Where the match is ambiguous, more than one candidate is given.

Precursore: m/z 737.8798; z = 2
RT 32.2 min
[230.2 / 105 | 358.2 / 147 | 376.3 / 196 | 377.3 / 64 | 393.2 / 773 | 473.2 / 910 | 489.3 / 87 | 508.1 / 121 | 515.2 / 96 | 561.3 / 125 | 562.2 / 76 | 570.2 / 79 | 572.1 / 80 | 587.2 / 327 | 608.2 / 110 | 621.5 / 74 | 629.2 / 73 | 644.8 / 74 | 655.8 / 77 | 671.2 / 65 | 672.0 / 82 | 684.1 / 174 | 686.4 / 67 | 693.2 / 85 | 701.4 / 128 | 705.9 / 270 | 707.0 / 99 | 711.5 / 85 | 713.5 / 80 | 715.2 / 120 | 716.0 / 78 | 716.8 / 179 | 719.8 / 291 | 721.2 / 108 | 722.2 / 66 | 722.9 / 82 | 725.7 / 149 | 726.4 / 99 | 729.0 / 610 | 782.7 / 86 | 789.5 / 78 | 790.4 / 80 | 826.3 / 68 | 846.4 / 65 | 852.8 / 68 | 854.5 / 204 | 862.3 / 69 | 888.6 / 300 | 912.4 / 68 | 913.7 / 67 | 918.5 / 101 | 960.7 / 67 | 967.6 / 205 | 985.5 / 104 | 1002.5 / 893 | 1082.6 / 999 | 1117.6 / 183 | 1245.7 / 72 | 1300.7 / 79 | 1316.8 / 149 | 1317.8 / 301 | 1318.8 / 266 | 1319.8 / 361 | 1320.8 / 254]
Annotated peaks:
ion	m/z
y3	393.2
y5	621.5
y7	888.6
y8	1002.5
y9	1117.6
b1	358.2
b2	473.2
b3	587.2
b5	854.5
b6	967.6
b7	1082.6
b9	1300.7
y8-NH3	985.5
b3-NH3	570.2
prec-H2O++	729.0
Proposed sequence: [TMT6plex]-QDNPK[Acetyl]LDSMR
Match confidence: firm
Mass error: +0.1 ppm
Bonds covered: 7 of 9
From protein: Serine/threonine-protein phosphatase 4 regulatory subunit 3A (PPP4R3A, Q6IN85)
Protein positions: 651-660
Organism: Homo sapiens

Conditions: In terms of species, the sample is from Homo sapiens. Conditions of this sample: material: cells; health: high grade serous ovarian cancer; extract: acetyl-lysine peptide enrichment (acetylome); multiplexed conditions: cell line pairs (platinum-sensitive and resistant), carboplatin 8 h, 24 h or vehicle, plus bridge channel. The protease here was trypsin. Acquired on Orbitrap Fusion with CID. Low-resolution MS/MS; allow 0.5 m/z on fragment masses.